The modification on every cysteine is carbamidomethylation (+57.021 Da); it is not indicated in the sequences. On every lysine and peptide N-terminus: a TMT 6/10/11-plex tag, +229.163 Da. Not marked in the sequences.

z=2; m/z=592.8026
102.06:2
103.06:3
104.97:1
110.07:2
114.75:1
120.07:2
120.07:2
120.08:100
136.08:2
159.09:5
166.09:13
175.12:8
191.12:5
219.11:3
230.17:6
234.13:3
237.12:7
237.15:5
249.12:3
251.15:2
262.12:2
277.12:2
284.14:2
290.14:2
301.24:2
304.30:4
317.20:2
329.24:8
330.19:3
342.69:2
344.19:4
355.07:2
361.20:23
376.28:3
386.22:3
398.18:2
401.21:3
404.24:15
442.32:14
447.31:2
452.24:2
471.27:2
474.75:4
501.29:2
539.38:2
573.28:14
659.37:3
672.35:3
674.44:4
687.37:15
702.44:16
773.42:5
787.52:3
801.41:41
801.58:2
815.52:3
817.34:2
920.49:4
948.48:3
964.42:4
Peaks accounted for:
166.09 → y1
237.12 → y2
317.20 → b1
404.24 → b2
501.29 → b3
687.37 → b4
801.41 → b5
948.48 → b6
219.11 → y2-18
386.22 → b2-18
659.37 → a4
773.42 → a5
920.49 → a6
234.13 → internal NF-28
262.12 → internal NF
398.18 → internal PWN
120.08 → immonium F
159.09 → immonium W
230.17 → whole tag
First choice: SSPWNFAF (confidence 99%)
Precursor mass error: +3.5 ppm
Share of listed intensity explained: 58%
Cleavages seen: 7 of 7
Protein: Band 4.1-like protein 1 (Epb41l1, Q9WTP0)
Location: 164-171
Neutral mass: 1183.591 Da
Peptide ends: one end was not made by the enzyme

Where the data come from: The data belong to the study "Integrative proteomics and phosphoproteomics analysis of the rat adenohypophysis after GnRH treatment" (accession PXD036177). Derived from Rattus norvegicus. Sample conditions: material: adenohypophysis; multiplexed conditions: negative control and GnRH (gonadorelin) treated. The digest was prepared with trypsin. Setup: Q Exactive HF, HCD.